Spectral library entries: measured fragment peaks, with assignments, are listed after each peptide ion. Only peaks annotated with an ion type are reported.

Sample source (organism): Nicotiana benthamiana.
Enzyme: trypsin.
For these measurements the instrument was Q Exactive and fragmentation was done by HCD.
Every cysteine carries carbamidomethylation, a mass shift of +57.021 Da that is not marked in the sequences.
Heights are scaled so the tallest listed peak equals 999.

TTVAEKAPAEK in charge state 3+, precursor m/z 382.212
pk 169.097 119 [int AP]
pk 171.113 219 [int VA]
pk 173.092 174 [int AE-CO]
pk 173.129 648 [int TV-CO]
pk 175.108 565 [a2]
pk 183.113 74 [int TV-H2O]
pk 185.092 201 [b2-H2O]
pk 201.087 151 [int AE]
pk 201.124 188 [int TV]
pk 203.103 339 [b2]
pk 222.626 211 [y4^2+]
pk 240.134 300 [int APA]
pk 258.145 234 [y5^2+]
pk 276.155 178 [y2]
pk 284.160 86 [b3-H2O]
pk 298.140 200 [int PAE]
pk 300.155 46 [int VAE]
pk 322.192 115 [y6^2+]
pk 329.183 89 [y3-H2O]
pk 347.193 169 [y3]
pk 369.176 100 [int APAE]
pk 377.708 178 [y7-H2O^2+]
pk 386.712 84 [y7^2+]
pk 400.219 133 [int AEKA]
pk 422.233 665 [y8^2+]
pk 426.234 77 [y4-H2O]
pk 444.246 999 [y4]
pk 463.254 79 [y9-NH3^2+]
pk 471.767 344 [y9^2+]
pk 497.271 158 [y5-H2O]
pk 515.284 478 [y5]
pk 522.290 145 [y10^2+]
pk 643.378 352 [y6]
pk 754.412 58 [y7-H2O]
pk 772.421 290 [y7]
pk 843.458 531 [y8]
Estimated confidence: 99%

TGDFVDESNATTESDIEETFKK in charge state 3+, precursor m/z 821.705
pk 159.076 284 [b2]
pk 235.107 204 [int DF-CO]
pk 245.076 94 [int DE]
pk 263.102 124 [int DF]
pk 274.103 999 [b3]
pk 275.205 100 [y2]
pk 320.122 118 [int GDF]
pk 393.175 368 [a4]
pk 421.172 363 [b4]
pk 422.277 76 [y3]
pk 492.243 147 [a5]
pk 502.228 91 [b5-H2O]
pk 520.237 143 [b5]
pk 523.322 93 [y4]
pk 652.367 120 [y5]
pk 749.870 73 [y13^2+]
pk 781.409 220 [y6]
pk 806.891 84 [y14^2+]
pk 894.492 157 [y7]
pk 914.925 173 [y16^2+]
pk 963.433 127 [y17-H2O^2+]
pk 972.437 572 [y17^2+]
pk 1009.520 183 [y8]
pk 1013.463 106 [y18-NH3^2+]
pk 1021.974 279 [y18^2+]
pk 1095.516 417 [y19^2+]
pk 1096.548 460 [y9]
pk 1225.594 366 [y10]
pk 1326.637 414 [y11]
pk 1427.690 389 [y12]
pk 1498.720 168 [y13]
Estimated confidence: 99%

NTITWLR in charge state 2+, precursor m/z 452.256
pk 158.092 58 [y1-NH3]
pk 159.091 75 [imm W]
pk 175.119 361 [y1]
pk 188.103 241 [a2]
pk 198.087 132 [b2-H2O]
pk 216.097 204 [b2]
pk 271.175 57 [y2-NH3]
pk 288.203 177 [y2]
pk 311.173 63 [b3-H2O]
pk 457.251 74 [y3-NH3]
pk 474.282 190 [y3]
pk 575.329 999 [y4]
pk 688.412 673 [y5]
pk 789.465 93 [y6]
Estimated confidence: 99%